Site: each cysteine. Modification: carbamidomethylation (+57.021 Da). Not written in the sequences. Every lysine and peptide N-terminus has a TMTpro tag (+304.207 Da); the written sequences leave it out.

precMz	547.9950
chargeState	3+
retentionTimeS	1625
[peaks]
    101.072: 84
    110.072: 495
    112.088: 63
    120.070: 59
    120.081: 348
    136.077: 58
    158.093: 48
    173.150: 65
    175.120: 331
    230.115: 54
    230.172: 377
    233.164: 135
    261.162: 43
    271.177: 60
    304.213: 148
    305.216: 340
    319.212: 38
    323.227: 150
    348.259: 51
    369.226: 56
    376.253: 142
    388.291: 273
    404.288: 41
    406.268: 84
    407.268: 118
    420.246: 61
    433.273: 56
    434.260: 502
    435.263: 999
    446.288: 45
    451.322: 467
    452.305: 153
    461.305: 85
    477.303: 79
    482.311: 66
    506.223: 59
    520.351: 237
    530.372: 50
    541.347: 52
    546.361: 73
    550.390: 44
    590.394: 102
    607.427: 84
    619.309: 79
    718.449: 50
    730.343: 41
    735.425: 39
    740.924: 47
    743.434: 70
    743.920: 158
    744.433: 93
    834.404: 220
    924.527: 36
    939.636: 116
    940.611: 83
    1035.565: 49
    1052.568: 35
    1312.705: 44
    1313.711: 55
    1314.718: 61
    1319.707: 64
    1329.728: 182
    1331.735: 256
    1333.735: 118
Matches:
  ATLQAMDKR | very likely, 90%
PTMs: only the fixed ones | Error: +6.2 ppm | Explained intensity: 19% | Bond coverage: 6 of 8 | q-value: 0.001 | Source protein: Kynurenine--oxoglutarate transaminase 1 (Kyat1, Q8BTY1) | Location: 406-414 | Protein's organism: Mus musculus | Precursor neutral mass: 1640.963 Da
What each peak is:
175.120  y1+
607.427  y2+
304.213  y2++
924.527  y5+
1052.568  y6+
376.253  b1+
477.303  b2+
590.394  b3+
718.449  b4+
1035.565  b7+
158.093  y1-NH3+
348.259  a1+
101.072  Imm-Q
112.088  Imm-R-NH3
305.216  whole tag

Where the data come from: Organism: Mus musculus. The proteins had been digested by trypsin. Instrument used: Orbitrap Fusion Lumos.